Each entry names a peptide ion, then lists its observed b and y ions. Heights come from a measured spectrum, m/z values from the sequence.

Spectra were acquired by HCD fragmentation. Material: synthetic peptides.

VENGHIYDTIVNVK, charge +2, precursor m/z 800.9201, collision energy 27
147.113 370 y1
229.118 140 b2
246.181 260 y2
343.161 40 b3
360.224 509 y3
400.183 50 b4
459.293 290 y4
515.235 80 b9++
537.242 629 b5
571.777 130 b10++
572.377 50 y5
601.332 360 y10++
621.312 509 b11++
629.843 200 y11++
650.326 619 b6
673.424 290 y6
678.333 390 b12++
686.865 999 y12++
727.867 180 b13++
751.386 280 y13++
788.451 210 y7
813.389 140 b7
928.416 260 b8
951.515 899 y8
1029.464 260 b9
1064.599 549 y9
1142.548 330 b10
1201.658 140 y10
1241.616 380 b11
1258.679 90 y11
1355.659 310 b12
1372.722 70 y12
1454.727 150 b13

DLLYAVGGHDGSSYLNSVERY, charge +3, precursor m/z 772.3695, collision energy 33
182.081 140 y1
229.118 999 b2
338.182 110 y2
342.202 430 b3
467.225 120 y3
505.266 50 b4
566.293 110 y4
576.303 50 b5
653.325 210 y5
675.371 20 b6
767.368 380 y6
792.358 50 y14++
820.869 190 y15++
870.403 170 y16++
880.452 190 y7
905.921 220 y17++
987.453 190 y18++
1043.516 50 y8
1043.995 60 y19++
1130.548 40 y9
1217.580 30 y10
1274.601 90 y11
1389.628 40 y12

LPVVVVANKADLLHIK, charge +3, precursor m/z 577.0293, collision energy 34
147.113 539 y1
211.144 639 b2
260.197 280 y2
310.213 170 b3
397.256 210 y3
409.281 100 b4
469.295 80 y8++
508.349 50 b5
510.340 120 y4
526.317 120 y9++
553.832 40 b11++
561.835 280 y10++
611.369 430 y11++
623.424 210 y5
660.904 549 y12++
710.438 999 y13++
738.451 240 y6
759.972 500 y14++
808.498 250 y15++
809.488 649 y7
937.583 110 y8
1051.626 140 y9
1106.657 50 b11
1122.663 240 y10
1219.741 50 b12
1221.731 170 y11
1320.800 60 y12

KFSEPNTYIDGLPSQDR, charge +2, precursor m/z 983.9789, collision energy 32
175.119 270 y1
276.171 150 b2
290.146 40 y2
363.203 60 b3
418.204 30 y3
492.245 280 b4
505.237 40 y4
589.298 60 b5
602.289 709 y5
703.341 40 b6
715.373 60 y6
738.360 80 y13++
772.395 999 y7
804.389 30 b7
887.422 340 y8
967.452 60 b8
1000.506 270 y9
1080.536 30 b9
1163.569 210 y10
1195.563 110 b10
1264.617 130 y11
1365.668 60 b12
1378.660 70 y12
1475.713 729 y13
1604.755 50 y14
1691.787 140 y15
1838.856 30 y16

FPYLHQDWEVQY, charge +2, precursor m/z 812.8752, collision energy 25
182.081 90 y1
245.128 50 b2
310.140 619 y2
408.192 40 b3
409.208 120 y3
451.214 20 b7++
521.276 20 b4
538.251 20 y4
544.253 90 b8++
608.775 999 b9++
609.283 390 y9++
658.309 569 b10++
722.338 500 b11++
724.330 10 y5
739.341 20 y11++
786.393 70 b6
901.420 120 b7
1087.500 180 b8
1104.474 20 y8
1216.542 589 b9
1217.559 240 y9
1315.611 749 b10
1380.622 20 y10
1443.669 40 b11

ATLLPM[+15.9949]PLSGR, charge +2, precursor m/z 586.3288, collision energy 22
173.092 40 b2
232.140 20 y2
286.176 290 b3
319.172 10 y3
387.202 460 y7++
399.260 330 b4
443.744 150 y8++
500.286 80 y9++
529.309 60 y5
550.810 10 y10++
643.348 20 b6
676.345 20 y6
773.397 999 y7
886.482 60 y8
999.566 30 y9

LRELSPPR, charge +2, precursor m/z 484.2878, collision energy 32
175.119 589 y1
270.192 230 b2
272.172 90 y2
300.179 50 b5++
348.706 120 b6++
369.224 440 y3
397.232 30 b7++
399.235 220 b3
427.746 180 y7++
456.257 460 y4
512.319 110 b4
569.341 470 y5
599.351 999 b5
698.383 959 y6
793.457 170 b7

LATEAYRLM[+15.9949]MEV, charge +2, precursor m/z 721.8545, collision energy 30
118.086 150 y1
185.128 999 b2
247.129 140 y2
286.176 310 b3
378.169 200 y3
415.219 80 b4
794.390 320 y6
805.420 330 b7
918.504 230 b8
957.453 679 y7
1028.490 839 y8
1065.540 410 b9
1157.533 390 y9
1196.580 240 b10
1258.581 500 y10
1329.618 240 y11

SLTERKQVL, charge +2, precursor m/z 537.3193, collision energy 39
132.102 140 y1
201.123 440 b2
231.170 110 y2
244.166 40 y4++
302.171 60 b3
358.208 100 b6++
422.238 270 b7++
437.261 100 y7++
471.772 60 b8++
493.803 30 y8++
587.315 50 b5
715.410 340 b6
772.468 180 y6
843.468 170 b7
873.515 999 y7
986.599 40 y8

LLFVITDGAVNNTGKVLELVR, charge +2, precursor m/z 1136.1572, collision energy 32
175.119 210 y1
227.175 599 b2
274.187 70 y2
374.244 999 b3
387.271 140 y3
473.312 699 b4
516.314 130 y4
586.396 120 b5
621.862 30 y11++
629.398 180 y5
687.444 40 b6
706.915 20 y13++
728.466 160 y6
735.425 220 y14++
792.939 70 y15++
802.471 60 b7
843.463 270 y16++
856.561 30 y7
859.492 50 b8
900.005 260 y17++
913.583 200 y8
930.529 100 b9
949.539 150 y18++
1014.631 170 y9
1023.073 220 y19++
1029.598 30 b10
1079.615 60 y20++
1128.674 210 y10
1242.716 579 y11
1341.785 370 y12
1412.822 140 y13
1469.844 649 y14
1584.870 360 y15
1642.916 40 b16
1685.918 639 y16
1799.002 250 y17
1898.071 50 y18

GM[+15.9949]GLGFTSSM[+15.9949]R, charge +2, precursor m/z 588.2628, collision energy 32
175.119 84 y1
205.064 579 b2
262.086 967 b3
322.154 21 y2
372.671 32 y6++
375.170 84 b4
409.186 74 y3
486.234 11 y9++
496.218 284 y4
597.266 641 y5
744.334 252 y6
801.356 999 y7
914.440 105 y8
971.461 431 y9

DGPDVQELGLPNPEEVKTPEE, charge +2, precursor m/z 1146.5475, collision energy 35
148.060 10 y1
270.108 360 b3
277.103 80 y2
374.156 999 y3
385.135 549 b4
475.203 300 y4
484.204 350 b5
586.278 30 y10++
603.298 440 y5
612.262 110 b6
702.367 120 y6
741.305 120 b7
831.409 50 y7
854.389 90 b8
911.411 120 b9
1024.495 80 b10
1057.505 150 y9
1121.547 30 b11
1171.548 10 y10
1268.600 160 y11
1381.685 20 y12
1438.706 30 y13

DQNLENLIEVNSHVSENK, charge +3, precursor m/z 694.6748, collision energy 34
147.113 120 y1
244.093 999 b2
261.156 180 y2
357.182 360 y6++
358.136 320 b3
390.198 30 y3
400.698 20 y7++
457.720 30 y8++
471.220 110 b4
477.230 280 y4
507.254 80 y9++
571.775 100 y10++
576.299 170 y5
628.318 90 y11++
684.859 20 y12++
713.358 130 y6
741.881 30 y13++
800.390 140 y7
806.402 20 y14++
827.389 30 b7
914.433 230 y8
968.456 10 b17++
1013.501 190 y9
1142.544 360 y10
1255.628 190 y11
1368.712 30 y12
1482.755 20 y13
1611.797 10 y14

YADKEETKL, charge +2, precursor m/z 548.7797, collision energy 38
132.102 549 y1
235.108 999 b2
260.197 849 y2
350.135 529 b3
361.245 519 y3
374.216 160 y6++
431.729 170 y7++
467.248 270 y8++
478.230 230 b4
490.287 260 y4
607.272 619 b5
619.330 509 y5
736.315 649 b6
747.425 460 y6
837.362 340 b7
862.452 919 y7
933.489 779 y8